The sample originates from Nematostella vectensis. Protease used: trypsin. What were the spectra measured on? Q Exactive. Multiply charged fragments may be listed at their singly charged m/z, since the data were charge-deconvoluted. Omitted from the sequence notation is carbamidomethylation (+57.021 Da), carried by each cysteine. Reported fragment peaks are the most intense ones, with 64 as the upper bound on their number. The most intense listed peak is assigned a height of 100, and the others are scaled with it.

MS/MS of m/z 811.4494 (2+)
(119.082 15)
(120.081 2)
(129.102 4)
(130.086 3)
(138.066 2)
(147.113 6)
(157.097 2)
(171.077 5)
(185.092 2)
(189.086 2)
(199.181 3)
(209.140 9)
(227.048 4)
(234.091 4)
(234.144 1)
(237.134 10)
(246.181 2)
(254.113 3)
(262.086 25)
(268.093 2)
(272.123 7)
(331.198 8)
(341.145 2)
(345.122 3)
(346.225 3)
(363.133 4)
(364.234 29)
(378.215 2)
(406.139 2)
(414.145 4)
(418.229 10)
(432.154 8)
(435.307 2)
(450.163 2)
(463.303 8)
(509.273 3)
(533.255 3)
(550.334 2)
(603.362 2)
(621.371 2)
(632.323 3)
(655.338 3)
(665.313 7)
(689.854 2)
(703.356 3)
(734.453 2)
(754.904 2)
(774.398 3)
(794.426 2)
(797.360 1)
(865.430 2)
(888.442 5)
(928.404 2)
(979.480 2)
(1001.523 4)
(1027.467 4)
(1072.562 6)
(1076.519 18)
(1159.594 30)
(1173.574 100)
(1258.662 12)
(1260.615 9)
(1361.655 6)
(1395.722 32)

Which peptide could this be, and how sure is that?
LIHVSALNAAVDSPSK
ID confidence: confident, 99%

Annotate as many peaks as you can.
ion	m/z
y1-H2O	129.10
y1-NH3	130.09
y1	147.11
a2	199.18
y2	234.14
internal-SPS-H2O	254.11
internal-SPS	272.12
y3	331.20
b3-H2O	346.23
b3	364.23
y4	418.23
a4	435.31
b4	463.30
y5	533.26
b5	550.33
b6-H2O	603.36
b6	621.37
y6	632.32
y14-NH3²⁺	689.85
y7	703.36
b7	734.45
y15²⁺	754.90
y8	774.40
y9	888.44
y10	1001.52
y11	1072.56
y12	1159.59
y13	1258.66
y14	1395.72

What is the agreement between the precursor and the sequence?
Expected m/z 811.4490; deviation +0.4 ppm.

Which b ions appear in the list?
b3, b4, b5, b6 and b7.